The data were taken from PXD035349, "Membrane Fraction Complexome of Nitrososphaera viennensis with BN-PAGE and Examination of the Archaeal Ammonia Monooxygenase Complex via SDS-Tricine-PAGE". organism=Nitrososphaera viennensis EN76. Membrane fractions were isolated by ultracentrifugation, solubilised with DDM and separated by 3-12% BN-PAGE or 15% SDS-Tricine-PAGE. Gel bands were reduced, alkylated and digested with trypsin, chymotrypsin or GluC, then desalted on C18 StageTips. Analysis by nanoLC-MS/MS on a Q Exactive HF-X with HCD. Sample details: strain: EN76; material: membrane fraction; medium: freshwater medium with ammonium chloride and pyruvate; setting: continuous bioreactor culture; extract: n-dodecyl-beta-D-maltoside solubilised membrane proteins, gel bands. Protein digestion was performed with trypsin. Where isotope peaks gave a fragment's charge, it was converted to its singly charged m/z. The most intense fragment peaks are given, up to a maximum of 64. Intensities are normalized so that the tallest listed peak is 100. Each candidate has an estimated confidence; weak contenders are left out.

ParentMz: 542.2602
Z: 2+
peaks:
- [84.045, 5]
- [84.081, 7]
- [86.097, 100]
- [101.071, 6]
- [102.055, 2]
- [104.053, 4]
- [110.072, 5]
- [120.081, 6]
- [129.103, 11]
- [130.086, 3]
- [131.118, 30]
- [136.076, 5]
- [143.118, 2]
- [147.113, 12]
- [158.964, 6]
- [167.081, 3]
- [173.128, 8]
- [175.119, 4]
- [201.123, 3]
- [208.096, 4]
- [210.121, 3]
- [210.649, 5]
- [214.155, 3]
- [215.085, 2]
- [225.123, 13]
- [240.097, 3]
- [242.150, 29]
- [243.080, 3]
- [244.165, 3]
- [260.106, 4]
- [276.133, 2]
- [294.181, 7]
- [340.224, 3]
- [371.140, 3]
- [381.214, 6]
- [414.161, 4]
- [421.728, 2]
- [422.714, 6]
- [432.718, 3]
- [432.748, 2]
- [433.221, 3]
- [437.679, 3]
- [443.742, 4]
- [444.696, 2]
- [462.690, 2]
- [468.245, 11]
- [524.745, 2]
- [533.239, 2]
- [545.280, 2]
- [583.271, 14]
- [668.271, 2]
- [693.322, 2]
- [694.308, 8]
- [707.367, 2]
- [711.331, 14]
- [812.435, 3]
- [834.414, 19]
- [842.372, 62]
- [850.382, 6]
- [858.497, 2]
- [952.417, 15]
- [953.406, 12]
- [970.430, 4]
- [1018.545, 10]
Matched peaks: {"147.113": "y1+", "294.181": "y2+", "381.214": "y3+", "468.245": "y4+", "583.271": "y5+", "711.331": "y6+", "842.372": "y7+", "970.430": "y8+", "242.150": "b2+", "129.103": "y1-H2O+", "130.086": "y1-NH3+", "693.322": "y6-H2O+", "694.308": "y6-NH3+", "952.417": "y8-H2O+", "953.406": "y8-NH3+", "225.123": "b2-NH3+", "214.155": "a2+", "260.106": "internal QM", "84.045": "Imm-Q-NH3", "84.081": "Imm-K-NH3", "86.097": "Imm-L/I", "101.071": "Imm-Q", "104.053": "Imm-M", "120.081": "Imm-F"}
Proposed peptides:
1. LQMQDSSFK - very strong
PTMs: none
Chemical formula: C46H74N12O16S
Calculated mass: 1082.5066 Da
Precursor mass error: -0.7 ppm
Intensity explained: 67%
Bonds covered: 8 of 8
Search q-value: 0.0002
Protein: Uncharacterized protein (NVIE_021780, A0A060HLV5)